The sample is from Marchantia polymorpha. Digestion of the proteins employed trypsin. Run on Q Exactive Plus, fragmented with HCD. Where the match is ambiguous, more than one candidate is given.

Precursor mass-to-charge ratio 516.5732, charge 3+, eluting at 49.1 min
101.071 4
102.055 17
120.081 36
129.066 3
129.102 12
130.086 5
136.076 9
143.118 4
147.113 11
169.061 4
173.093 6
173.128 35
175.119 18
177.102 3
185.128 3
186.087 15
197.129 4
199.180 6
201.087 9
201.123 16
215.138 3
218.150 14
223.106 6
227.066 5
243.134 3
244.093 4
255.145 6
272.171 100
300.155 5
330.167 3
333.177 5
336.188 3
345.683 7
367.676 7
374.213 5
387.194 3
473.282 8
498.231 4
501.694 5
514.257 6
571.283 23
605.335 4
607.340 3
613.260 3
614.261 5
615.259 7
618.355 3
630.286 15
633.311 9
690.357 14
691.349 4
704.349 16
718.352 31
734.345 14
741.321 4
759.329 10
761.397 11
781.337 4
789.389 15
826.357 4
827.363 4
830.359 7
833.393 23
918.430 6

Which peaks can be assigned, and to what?
- 175.119: y1
- 272.171: y2
- 387.194: y3
- 630.286: y5
- 759.329: y6
- 830.359: y7
- 514.257: b4
- 571.283: b5
- 718.352: b6
- 789.389: b7
- 918.430: b8
- 255.145: y2-NH3
- 498.231: y4-NH3
- 613.260: y5-NH3
- 741.321: y6-H2O
- 690.357: a6
- 761.397: a7
- 173.093: AE-CO internal
- 201.087: AE internal
- 215.138: LE-CO internal
- 243.134: LE internal
- 244.093: DQ internal
- 300.155: LEG internal
- 101.071: imm(Q)
- 102.055: imm(E)
- 120.081: imm(F)

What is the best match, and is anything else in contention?
* DRLEGFAEDQDPR: 99%

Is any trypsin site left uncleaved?
1 in total, after R2.